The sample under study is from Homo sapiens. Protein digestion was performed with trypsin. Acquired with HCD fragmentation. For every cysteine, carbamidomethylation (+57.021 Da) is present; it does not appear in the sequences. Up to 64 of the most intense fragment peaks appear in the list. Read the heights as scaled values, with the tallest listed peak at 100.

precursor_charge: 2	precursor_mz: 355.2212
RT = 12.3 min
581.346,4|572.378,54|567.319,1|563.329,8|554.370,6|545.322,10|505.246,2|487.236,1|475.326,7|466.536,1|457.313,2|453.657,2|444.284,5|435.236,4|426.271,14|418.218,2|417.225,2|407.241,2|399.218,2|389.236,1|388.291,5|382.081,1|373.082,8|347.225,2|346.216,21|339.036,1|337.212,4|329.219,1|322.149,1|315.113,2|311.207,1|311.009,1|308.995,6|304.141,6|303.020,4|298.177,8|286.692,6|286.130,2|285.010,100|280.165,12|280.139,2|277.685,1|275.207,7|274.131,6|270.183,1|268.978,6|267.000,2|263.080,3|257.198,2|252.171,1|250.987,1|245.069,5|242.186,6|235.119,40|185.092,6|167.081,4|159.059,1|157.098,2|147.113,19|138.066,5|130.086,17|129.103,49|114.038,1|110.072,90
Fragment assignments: 110.072 [immonium H], 129.103 [y1-H2O], 130.086 [y1-NH3], 147.113 [y1], 157.098 [PS-CO internal], 167.081 [PS-H2O internal], 185.092 [PS internal], 235.119 [b2], 242.186 [LK internal], 257.198 [y2-H2O], 275.207 [y2], 277.685 [y5-H2O^2], 280.165 [PSL-H2O internal], 286.692 [y5^2], 298.177 [PSL internal], 304.141 [b3-H2O], 311.207 [SLK-H2O internal], 322.149 [b3], 329.219 [SLK internal], 346.216 [prec-H2O^2], 388.291 [y3], 407.241 [a4], 417.225 [b4-H2O], 426.271 [PSLK internal], 435.236 [b4], 457.313 [y4-H2O], 475.326 [y4], 545.322 [b5-H2O], 554.370 [y5-H2O], 563.329 [b5], 572.378 [y5]
Ranked matches: {"HPSLKK": 0.98}
Monoisotopic mass: 708.4283 Da | Mass error: -0.6 ppm | Backbone bonds with an ion: 5 of 5 | Taxon: Homo sapiens | Precursor neutral mass: 708.428 Da